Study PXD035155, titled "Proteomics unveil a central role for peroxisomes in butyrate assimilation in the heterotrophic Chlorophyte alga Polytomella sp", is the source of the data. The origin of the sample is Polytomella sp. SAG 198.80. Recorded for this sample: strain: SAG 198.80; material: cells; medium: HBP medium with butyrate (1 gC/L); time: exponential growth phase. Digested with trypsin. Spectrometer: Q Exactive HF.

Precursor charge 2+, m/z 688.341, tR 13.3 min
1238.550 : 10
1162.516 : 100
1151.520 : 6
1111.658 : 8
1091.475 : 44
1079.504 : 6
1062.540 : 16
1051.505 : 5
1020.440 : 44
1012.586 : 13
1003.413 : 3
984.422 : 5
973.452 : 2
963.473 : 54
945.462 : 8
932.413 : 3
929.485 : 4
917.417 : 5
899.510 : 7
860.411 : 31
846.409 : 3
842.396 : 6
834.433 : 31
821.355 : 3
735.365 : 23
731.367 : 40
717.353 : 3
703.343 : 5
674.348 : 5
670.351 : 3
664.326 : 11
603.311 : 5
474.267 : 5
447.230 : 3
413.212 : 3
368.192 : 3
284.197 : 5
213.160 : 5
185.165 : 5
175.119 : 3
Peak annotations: 175.119 is y(1), 664.326 is y(6), 735.365 is y(7), 834.433 is y(8), 963.473 is y(9), 1062.540 is y(10), 413.212 is b(5), 717.353 is y(7)-H2O, 945.462 is y(9)-H2O
Match: AGANVEVASVESSR [0.90]
Modified residues: none
Molecular formula: C55H94N18O23
Calculated monoisotopic mass: 1374.6739 Da
Matched intensity: 28%
Bond coverage: 6 of 13
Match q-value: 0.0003
Source protein: DJ-1/PfpI domain-containing protein (PPAR00522_LOCUS13917, A0A7S0YN02)
Position in protein: 77-90
Likely co-fragmented peptide: LVAAC[+57.0215]EGAEVAER, 2+, precursor 687.84. Ions: 213.160 is b(2), 284.197 is b(3), 474.267 is y(4), 603.311 is y(5), 674.348 is y(6), 731.367 is y(7), 860.411 is y(8), 1020.440 is y(9), 1091.475 is y(10), 1162.516 is y(11)